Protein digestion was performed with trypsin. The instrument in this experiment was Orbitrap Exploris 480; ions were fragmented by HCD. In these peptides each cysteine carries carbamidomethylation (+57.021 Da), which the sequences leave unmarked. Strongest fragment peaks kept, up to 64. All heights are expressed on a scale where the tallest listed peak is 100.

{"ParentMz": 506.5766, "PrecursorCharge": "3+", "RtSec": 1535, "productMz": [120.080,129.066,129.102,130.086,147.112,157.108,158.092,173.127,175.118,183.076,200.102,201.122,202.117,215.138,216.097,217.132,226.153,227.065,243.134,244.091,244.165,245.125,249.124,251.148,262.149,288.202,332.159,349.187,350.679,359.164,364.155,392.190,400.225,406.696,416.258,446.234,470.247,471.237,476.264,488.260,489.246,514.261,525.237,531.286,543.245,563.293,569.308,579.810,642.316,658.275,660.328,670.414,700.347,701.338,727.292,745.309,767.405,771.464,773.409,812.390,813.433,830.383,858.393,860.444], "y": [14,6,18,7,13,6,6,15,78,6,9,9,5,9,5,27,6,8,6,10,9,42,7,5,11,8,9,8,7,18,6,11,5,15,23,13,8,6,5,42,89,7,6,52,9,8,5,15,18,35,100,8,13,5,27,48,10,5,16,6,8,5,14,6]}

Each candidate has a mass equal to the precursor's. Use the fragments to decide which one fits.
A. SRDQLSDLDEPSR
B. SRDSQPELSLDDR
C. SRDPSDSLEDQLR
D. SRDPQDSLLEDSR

Option: C; peptide: SRDPSDSLEDQLR. How many b and y ions match? 3 for A, 2 for B, 12 for C and 3 for D.

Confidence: high, 99%
Annotated peaks: 157.108 y1-H2O; 158.092 y1-NH3; 173.127 internal-SL-CO; 175.118 y1; 201.122 internal-SL; 215.138 internal-LE-CO; 216.097 internal-DQ-CO; 243.134 internal-LE; 244.091 internal-DQ; 288.202 y2; 359.164 b3; 364.155 b7-H2O^2+; 416.258 y3; 514.261 y4-NH3; 525.237 b5-H2O; 531.286 y4; 543.245 b5; 642.316 y5-H2O; 658.275 b6; 660.328 y5; 727.292 b7-H2O; 745.309 b7; 773.409 y6; 858.393 b8; 860.444 y7